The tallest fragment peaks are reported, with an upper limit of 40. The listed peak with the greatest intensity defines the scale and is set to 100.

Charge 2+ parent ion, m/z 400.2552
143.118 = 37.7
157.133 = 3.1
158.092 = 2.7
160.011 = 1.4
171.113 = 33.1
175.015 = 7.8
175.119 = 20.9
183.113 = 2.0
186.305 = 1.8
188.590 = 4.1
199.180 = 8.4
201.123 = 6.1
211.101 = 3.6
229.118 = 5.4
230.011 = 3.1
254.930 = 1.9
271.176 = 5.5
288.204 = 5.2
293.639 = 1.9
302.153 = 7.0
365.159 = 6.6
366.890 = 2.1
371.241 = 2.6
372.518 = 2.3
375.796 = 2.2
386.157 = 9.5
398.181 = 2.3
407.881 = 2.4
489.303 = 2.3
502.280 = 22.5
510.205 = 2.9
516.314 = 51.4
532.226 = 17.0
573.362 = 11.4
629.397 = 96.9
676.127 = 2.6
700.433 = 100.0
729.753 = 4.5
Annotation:
143.118 → a2
158.092 → y1-NH3
171.113 → b2
175.119 → y1
201.123 → internal LD-CO
229.118 → internal LD
271.176 → y2-NH3
288.204 → y2
516.314 → y4
629.397 → y5
700.433 → y6
Interpretation: VALDLLR
ID confidence: 0.99
Lower-ranked matches: none found
PTMs: none
Chemical formula: C36H66N10O10
Theoretical neutral mass: 798.4963 Da
Explained intensity: 72%
Cleavages seen: 5 of 6
Protein: Myb-binding protein 1A (Mybbp1a, Q7TPV4)
Location: 265-271
Species: Mus musculus
Observed mass: 798.496 Da
Peptide ends: one end was not made by the enzyme
Order taken from the database: D4-L5

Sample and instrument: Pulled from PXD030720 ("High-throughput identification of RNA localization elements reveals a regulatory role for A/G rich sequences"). Species of origin: Mus musculus. Experimental condition: material: RNA pull-down eluate from differentiated neuronal cell lysate; extract: desthiobiotinylated RNA affinity purification. Digestion: trypsin. Tandem mass spectra were obtained on Q Exactive HF. Fragment peaks have been charge-reduced to 1+ wherever their charge could be determined.